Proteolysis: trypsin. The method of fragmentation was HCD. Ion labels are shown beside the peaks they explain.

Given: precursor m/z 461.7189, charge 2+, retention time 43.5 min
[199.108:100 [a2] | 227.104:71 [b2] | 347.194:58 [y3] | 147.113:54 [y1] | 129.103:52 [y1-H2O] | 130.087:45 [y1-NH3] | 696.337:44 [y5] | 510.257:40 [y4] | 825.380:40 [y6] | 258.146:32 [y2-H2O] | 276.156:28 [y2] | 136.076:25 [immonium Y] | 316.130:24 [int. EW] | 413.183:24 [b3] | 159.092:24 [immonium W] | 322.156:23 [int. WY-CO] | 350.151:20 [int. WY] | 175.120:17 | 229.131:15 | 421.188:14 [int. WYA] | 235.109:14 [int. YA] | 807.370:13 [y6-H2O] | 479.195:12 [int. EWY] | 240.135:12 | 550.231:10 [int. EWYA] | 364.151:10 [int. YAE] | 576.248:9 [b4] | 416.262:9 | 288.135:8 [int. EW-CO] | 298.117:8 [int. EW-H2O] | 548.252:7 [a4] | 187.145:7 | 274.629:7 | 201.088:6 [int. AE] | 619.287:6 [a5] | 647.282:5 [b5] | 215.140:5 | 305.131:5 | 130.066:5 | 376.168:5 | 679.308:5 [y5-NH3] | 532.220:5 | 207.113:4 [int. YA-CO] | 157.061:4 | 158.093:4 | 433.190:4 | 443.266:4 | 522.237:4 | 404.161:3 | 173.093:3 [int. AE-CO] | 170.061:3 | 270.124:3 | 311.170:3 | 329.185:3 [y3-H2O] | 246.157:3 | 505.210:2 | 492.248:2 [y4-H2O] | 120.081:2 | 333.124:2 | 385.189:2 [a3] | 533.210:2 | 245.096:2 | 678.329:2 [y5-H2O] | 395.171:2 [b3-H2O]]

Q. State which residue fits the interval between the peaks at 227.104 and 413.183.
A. A residue mass of 186.079, that of tryptophan (W), matches the observed gap of 186.079.

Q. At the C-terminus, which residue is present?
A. That is lysine (K).

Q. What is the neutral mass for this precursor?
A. The expression (m/z − 1.00728) × 2 evaluates to 921.423 Da.

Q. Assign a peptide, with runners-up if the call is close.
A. PEWYAEK (prob. 99%)

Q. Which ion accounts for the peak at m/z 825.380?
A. Ion: y6. m/z: 825.380. Corresponds to the last 6 residues (EWYAEK), charge 1+.

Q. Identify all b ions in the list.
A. b2, b3, b4 and b5.

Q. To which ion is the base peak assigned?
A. The annotation at m/z 199.108 is a2, which stands for the first 2 residues (PE), charge 1+, minus CO.